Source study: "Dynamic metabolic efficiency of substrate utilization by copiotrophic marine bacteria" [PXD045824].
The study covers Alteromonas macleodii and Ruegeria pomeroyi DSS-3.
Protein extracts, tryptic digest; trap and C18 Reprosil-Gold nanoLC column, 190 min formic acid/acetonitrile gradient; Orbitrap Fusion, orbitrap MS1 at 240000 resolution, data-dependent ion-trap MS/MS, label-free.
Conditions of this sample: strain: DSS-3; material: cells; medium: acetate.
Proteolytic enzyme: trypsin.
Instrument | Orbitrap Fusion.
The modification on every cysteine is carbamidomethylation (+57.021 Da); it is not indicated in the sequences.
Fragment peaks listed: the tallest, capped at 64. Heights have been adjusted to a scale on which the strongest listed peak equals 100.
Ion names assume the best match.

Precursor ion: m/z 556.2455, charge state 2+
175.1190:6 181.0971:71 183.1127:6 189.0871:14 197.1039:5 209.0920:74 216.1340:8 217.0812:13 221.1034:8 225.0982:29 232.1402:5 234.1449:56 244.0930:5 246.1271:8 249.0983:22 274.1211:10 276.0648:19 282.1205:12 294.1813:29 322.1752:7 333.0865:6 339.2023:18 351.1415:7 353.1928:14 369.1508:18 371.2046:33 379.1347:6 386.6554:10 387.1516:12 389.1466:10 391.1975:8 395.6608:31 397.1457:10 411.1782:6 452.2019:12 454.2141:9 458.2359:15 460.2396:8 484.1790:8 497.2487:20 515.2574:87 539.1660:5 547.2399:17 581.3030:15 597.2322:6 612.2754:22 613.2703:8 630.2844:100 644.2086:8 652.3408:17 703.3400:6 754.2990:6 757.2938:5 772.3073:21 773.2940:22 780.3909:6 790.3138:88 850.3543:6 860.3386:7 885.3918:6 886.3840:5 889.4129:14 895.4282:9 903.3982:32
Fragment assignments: y2 +SK 234.1449, y3 +H 371.2046, y4 +S 458.2359, y5 +G 515.2574, y6 +D 630.2844, y7 +C 790.3138, y7^2+ 395.6608, y8 +L 903.3982, y8^2+ 452.2019, b2 +(pyro)-QP 209.0920, b3 +L 322.1752, b5 +CD 597.2322, y2-H2O 216.1340, y3-H2O 353.1928, y5-H2O 497.2487, y6-H2O 612.2754, y7-H2O 772.3073, y7-NH3 773.2940, y7-H2O^2+ 386.6554, y7-NH3^2+ 387.1516, y8-H2O 885.3918, b8-H2O 860.3386, a2 181.0971, a3 294.1813, p-H2O^2+ 547.2399, int(SH-CO) 197.1039, int(SH) 225.0982, int(LC-CO) 246.1271, int(LC) 274.1211, int(CD) 276.0648, int(GSH) 282.1205, int(CDG) 333.0865, int(GSHS) 369.1508, int(LCD) 389.1466, int(DGSH) 397.1457
Shortlist:
- (pyro)-QPLCDGSHSK, secure, 99%
Mods: cyclisation to pyroglutamate on the N-terminus | Elemental formula: C45H70N14O17S | Monoisotopic mass: 1110.4764 Da | Matched intensity: 78% | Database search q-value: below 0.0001 | From protein: Iron-binding zinc finger CDGSH type domain-containing protein (SPO0943, Q5LUV9) | Residues: 70-79 | Measured neutral mass: 1110.476 Da | Residues the ladder does not order: Q1-P2, S9-K10